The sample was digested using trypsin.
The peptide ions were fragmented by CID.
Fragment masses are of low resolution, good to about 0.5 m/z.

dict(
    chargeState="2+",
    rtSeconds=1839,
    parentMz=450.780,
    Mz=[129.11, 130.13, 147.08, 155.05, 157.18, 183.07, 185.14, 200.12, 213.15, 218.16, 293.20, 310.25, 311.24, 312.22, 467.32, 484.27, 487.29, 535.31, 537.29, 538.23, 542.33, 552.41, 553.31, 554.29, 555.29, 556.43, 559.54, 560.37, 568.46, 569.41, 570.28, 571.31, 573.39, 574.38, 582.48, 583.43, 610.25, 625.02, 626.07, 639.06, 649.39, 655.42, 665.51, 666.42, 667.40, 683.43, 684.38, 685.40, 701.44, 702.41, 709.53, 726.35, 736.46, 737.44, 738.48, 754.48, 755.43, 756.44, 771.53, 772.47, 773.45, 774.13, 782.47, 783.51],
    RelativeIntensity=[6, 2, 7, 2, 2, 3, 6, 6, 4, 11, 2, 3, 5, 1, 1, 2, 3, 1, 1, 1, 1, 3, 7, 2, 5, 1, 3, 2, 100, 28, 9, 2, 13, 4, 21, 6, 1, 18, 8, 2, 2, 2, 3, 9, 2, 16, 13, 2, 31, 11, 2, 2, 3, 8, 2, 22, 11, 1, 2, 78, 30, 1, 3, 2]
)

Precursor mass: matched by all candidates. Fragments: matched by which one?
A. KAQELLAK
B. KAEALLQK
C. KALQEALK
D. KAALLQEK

KAQELLAK, option A. b and y ions that find a matching peak: 9 for A, 6 for B, 6 for C and 6 for D.

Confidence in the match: 99%
Peak annotations: y7 = 772.47 | y6 = 701.44 | y7 M+1 = 773.45 | b7 = 754.48 | b6 = 683.43 | y5 = 573.39 | y6 M+1 = 702.41 | y2 = 218.16 | b6-NH3 = 666.42 | b7-NH3 = 737.44 | b5-NH3 = 553.31 | y1 = 147.08 | y1-H2O = 129.11 | y5-H2O = 555.29 | b3-NH3 = 311.24 | y5 M+1 = 574.38 | b2-NH3 = 183.07 | b6-H2O = 665.51 | b3-H2O = 310.25 | b7-H2O = 736.46 | b5-H2O = 552.41 | b7-NH3 M+1 = 738.48 | b5-NH3 M+1 = 554.29 | b6-NH3 M+1 = 667.40